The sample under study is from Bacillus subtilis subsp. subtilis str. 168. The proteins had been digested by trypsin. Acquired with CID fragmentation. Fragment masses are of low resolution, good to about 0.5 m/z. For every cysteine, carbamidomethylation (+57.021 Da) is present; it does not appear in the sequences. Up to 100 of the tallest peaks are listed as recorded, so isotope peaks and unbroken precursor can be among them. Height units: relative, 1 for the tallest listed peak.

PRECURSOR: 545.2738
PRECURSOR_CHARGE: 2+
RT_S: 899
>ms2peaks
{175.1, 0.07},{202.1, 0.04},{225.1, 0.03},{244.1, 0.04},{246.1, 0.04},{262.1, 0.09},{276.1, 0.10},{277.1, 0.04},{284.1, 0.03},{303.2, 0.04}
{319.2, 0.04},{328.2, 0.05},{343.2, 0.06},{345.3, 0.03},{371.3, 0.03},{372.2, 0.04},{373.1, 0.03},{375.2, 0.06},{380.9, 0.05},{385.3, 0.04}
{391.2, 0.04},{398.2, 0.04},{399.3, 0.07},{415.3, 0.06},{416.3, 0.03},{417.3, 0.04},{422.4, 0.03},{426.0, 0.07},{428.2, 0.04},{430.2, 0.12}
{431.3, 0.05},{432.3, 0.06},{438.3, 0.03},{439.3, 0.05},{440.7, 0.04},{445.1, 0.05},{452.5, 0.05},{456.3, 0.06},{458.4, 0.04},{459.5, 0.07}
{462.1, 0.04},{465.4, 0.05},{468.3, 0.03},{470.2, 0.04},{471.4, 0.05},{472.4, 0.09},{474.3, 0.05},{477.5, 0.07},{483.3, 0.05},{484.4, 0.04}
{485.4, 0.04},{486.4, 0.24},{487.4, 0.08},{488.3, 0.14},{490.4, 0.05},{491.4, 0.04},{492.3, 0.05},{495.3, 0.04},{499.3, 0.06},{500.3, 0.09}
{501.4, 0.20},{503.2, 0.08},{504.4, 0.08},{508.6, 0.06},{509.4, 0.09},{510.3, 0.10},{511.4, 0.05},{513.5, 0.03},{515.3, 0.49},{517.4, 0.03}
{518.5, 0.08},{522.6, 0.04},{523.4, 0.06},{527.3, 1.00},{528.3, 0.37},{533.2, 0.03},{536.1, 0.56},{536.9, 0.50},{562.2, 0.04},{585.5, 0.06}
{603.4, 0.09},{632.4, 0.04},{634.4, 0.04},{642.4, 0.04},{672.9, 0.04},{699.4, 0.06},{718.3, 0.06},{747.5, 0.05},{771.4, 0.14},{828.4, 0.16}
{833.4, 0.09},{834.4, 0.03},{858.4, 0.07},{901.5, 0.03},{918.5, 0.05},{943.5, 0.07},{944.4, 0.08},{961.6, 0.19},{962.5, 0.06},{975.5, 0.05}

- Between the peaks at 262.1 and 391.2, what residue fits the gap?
  The interval measures 129.1 and matches glutamate (E), residue mass 129.0.

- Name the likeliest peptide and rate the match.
  * KQDDVIEDK - 99%

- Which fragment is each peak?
  262.1 is y2; 391.2 is y3; 603.4 is y5; 833.4 is y7; 961.6 is y8; 372.2 is b3; 699.4 is b6; 828.4 is b7; 944.4 is y8-NH3; 470.2 is b4-NH3; 472.4 is b8^2+ or y8-H2O^2+; 536.1 is precursor-H2O^2+; 834.4 is y7 iso1; 962.5 is y8 iso1

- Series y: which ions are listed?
  y2, y3, y5, y7 and y8.

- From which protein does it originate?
  PtsGHI operon antiterminator (glcT, O31691), residues 38 to 46.